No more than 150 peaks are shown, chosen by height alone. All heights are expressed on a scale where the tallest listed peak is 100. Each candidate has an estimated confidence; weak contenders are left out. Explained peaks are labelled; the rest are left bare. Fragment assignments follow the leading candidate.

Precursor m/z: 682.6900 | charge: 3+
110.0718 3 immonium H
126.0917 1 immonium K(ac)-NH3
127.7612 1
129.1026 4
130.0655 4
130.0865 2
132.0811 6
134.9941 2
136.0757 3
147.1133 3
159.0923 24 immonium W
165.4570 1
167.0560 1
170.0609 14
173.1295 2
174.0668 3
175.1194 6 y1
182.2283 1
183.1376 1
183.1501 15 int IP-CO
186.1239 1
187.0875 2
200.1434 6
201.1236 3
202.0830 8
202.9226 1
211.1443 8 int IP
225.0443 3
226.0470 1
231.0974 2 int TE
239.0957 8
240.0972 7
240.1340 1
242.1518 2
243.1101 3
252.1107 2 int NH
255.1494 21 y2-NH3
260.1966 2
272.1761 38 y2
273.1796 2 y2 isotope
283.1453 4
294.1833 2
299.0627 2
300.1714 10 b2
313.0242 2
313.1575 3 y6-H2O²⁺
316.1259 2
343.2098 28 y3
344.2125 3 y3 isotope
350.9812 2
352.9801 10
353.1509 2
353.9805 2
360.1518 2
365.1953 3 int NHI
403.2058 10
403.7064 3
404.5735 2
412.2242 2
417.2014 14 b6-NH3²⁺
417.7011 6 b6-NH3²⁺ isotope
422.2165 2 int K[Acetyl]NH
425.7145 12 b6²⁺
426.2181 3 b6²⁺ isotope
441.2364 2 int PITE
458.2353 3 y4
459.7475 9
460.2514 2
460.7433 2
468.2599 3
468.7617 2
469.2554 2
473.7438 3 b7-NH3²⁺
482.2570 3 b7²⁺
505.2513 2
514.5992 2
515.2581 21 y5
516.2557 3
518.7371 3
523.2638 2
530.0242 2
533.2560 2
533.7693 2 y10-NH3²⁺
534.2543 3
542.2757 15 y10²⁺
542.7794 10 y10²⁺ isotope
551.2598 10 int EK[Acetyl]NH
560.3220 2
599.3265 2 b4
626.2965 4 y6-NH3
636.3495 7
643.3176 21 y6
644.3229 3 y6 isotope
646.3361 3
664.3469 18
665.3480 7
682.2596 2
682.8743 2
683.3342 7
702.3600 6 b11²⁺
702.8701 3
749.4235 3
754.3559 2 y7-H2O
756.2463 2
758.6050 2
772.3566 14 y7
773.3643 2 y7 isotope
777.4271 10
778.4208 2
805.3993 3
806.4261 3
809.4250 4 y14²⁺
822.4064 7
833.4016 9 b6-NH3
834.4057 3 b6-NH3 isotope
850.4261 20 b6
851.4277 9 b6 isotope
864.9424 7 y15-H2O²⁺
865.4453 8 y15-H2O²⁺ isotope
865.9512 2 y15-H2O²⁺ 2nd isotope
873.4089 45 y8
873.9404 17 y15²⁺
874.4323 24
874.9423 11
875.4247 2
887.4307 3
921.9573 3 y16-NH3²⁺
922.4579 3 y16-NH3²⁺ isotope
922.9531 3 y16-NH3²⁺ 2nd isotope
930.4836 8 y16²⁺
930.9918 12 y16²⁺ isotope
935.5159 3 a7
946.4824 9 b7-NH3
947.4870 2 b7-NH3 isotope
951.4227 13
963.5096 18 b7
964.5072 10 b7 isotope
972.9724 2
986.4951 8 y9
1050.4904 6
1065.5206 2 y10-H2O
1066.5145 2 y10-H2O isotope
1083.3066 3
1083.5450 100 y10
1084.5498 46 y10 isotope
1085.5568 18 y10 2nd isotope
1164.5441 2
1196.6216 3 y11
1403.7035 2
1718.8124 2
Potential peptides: {"WLEK[Acetyl]NHIPITEQGDAPR": 0.99}
Mods: acetylation on K4
Calculated monoisotopic mass: 2045.0330 Da
Mass error: +7.4 ppm
Protein match: Gem-associated protein 6 (GEMIN6, Q8WXD5)
Order taken from the database: N5-H6

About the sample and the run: The sample originates from Homo sapiens. Protein digestion was performed with trypsin. Precursor fragmentation: HCD.